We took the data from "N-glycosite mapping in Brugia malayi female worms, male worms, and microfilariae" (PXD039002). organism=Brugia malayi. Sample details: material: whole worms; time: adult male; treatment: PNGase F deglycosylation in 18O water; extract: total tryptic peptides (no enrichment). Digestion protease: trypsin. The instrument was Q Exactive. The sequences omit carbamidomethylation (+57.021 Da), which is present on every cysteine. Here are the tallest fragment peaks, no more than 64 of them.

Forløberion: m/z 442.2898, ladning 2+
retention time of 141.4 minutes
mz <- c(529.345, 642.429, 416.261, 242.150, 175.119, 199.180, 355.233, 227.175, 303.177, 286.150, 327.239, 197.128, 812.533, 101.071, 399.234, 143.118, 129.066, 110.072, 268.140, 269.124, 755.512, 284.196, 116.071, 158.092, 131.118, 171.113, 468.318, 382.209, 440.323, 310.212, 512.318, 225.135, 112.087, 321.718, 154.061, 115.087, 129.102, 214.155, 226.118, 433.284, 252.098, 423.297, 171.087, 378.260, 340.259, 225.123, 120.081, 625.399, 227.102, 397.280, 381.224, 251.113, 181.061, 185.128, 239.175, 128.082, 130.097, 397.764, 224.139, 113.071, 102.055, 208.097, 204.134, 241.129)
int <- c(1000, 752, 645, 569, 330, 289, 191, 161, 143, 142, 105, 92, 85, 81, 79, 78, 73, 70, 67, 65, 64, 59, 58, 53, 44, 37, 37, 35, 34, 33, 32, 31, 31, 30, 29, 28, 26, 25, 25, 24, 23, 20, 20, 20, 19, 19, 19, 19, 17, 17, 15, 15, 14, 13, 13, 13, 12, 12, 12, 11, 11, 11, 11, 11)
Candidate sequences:
1. AGLLILQR - confident, 99%
PTMs: none | Elemental formula: C40H74N12O10 | Monoisotopic mass: 882.5651 Da | Matched intensity: 86% | Bond coverage: 7 of 7 | Residues the ladder does not order: none
Peaks accounted for:
  175.12 y1
  303.18 y2
  416.26 y3
  529.35 y4
  642.43 y5
  321.72 y5^2
  755.51 y6
  378.26 y6^2
  812.53 y7
  129.07 b2
  242.15 b3
  355.23 b4
  468.32 b5
  158.09 y1-NH3
  286.15 y2-NH3
  399.23 y3-NH3
  512.32 y4-NH3
  625.40 y5-NH3
  224.14 b3-H2O
  101.07 a2
  214.16 a3
  327.24 a4
  440.32 a5
  433.28 prec-H2O^2
  143.12 internal GL-CO
  171.11 internal GL
  199.18 internal LL-CO
  227.18 internal LL
  284.20 internal GLL
  340.26 internal LLI
  397.28 internal GLLI
  112.09 imm R-NH3